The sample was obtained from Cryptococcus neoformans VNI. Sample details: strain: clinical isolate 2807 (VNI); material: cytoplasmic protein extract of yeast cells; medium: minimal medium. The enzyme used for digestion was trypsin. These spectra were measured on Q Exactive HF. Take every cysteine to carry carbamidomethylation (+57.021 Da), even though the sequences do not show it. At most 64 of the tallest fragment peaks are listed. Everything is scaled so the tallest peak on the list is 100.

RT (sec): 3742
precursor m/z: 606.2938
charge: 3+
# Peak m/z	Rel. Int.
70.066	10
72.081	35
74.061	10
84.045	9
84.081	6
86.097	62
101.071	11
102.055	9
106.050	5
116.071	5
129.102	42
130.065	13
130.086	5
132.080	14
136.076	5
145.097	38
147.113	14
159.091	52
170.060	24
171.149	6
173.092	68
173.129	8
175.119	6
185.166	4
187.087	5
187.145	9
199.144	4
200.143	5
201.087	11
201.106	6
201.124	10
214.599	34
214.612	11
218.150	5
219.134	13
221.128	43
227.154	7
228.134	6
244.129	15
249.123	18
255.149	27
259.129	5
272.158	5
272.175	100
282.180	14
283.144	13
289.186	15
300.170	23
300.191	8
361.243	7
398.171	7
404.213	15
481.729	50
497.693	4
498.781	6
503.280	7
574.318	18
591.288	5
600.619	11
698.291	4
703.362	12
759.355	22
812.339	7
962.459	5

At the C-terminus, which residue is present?
K (lysine).

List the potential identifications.
WIDNEKEAQEAVDAAK
Match probability: 0.99

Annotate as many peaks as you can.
[(72.08, "imm V"), (74.06, "y1++"), (84.05, "imm E-H2O"), (84.08, "imm K-NH3"), (86.10, "imm L/I"), (101.07, "imm Q"), (102.06, "imm E"), (129.10, "y1-H2O"), (130.09, "y1-NH3"), (145.10, "y3++"), (147.11, "y1"), (159.09, "imm W"), (173.09, "int(EA-CO)"), (201.09, "int(EA)"), (201.12, "y2-NH3"), (218.15, "y2"), (272.16, "y3-NH3"), (272.18, "a2"), (289.19, "y3"), (300.17, "b2"), (404.21, "y4"), (503.28, "y5"), (574.32, "y6"), (600.62, "parent-NH3+++"), (703.36, "y7"), (759.36, "y14++")]

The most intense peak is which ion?
That peak, m/z 272.175, is a2: the first 2 residues (WI), charge 1+, minus CO.

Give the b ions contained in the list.
b2.

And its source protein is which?
6-phosphogluconolactonase (CNAG_01216, J9VKE5), residues 258 to 273.